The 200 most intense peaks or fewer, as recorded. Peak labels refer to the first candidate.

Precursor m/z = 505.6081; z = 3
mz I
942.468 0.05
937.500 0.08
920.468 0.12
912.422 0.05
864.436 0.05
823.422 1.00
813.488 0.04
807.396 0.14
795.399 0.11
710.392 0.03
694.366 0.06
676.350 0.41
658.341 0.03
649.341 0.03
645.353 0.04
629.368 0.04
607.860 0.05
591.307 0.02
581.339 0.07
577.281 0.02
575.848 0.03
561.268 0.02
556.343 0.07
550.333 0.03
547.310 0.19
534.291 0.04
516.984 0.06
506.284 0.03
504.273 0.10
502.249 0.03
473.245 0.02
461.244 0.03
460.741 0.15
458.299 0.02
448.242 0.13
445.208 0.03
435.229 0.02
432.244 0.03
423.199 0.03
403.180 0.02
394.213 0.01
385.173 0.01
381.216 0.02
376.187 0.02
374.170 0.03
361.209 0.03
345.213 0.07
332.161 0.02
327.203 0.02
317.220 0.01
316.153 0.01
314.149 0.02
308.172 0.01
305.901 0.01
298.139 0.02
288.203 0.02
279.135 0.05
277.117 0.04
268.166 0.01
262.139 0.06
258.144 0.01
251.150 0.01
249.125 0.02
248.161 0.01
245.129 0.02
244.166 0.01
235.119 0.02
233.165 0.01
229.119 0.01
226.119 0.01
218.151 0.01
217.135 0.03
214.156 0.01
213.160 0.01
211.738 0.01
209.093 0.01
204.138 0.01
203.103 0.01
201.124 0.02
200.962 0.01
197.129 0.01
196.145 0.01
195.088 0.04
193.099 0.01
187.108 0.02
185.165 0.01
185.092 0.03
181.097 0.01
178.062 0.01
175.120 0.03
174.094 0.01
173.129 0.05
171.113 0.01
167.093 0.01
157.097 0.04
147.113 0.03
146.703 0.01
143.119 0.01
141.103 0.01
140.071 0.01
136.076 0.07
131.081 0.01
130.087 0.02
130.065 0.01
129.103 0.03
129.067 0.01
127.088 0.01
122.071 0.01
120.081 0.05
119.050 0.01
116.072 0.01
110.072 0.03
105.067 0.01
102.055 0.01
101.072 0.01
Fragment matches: 110.072 H immonium, 116.072 y2-NH3++, 129.103 y1-H2O+, 130.087 y1-NH3+, 147.113 y1+, 167.093 a2+, 195.088 b2+, 248.161 y2+, 308.172 b3+, 327.203 y3-H2O+, 345.213 y3+, 423.199 b4+, 458.299 y4+, 460.741 b9++, 461.244 b9++ iso1, 676.350 b13-NH3++, 920.468 b9+
Ranking: {"GHLDVNGNLHIPTK": "99%"}
Modified residues: none; Calculated monoisotopic mass: 1513.8001 Da; Error: +1.5 ppm; Explained intensity: 22%; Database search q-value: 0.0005; Source protein: Sodium/hydrogen exchanger NHE2 (BN1205_105200, A0A0F7UTI8); Location: 508-521; Neutral mass: 1513.802 Da
Another precursor seems to contribute: SPFEVSVDK (2+), giving 185.092 b2+, 262.139 y2+, 332.161 b3+, 361.209 y3+, 448.242 y4+, 547.310 y5+, 823.422 y7+

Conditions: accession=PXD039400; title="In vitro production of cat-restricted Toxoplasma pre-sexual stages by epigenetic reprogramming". Species in the dataset: Homo sapiens and Toxoplasma gondii RH. Recorded for this sample: strain: RH AP2XII-1 mAID / AP2XI-2 mAID; material: infected human foreskin fibroblast cells; genotype: AP2XII-1 and AP2XI-2 conditional double knockdown (auxin-inducible degron); treatment: indole-3-acetic acid (AP2 depletion); time: 48 h; medium: DMEM with 10% fetal bovine serum. Digestion was done with trypsin. The mass spectrometer was Q Exactive HF.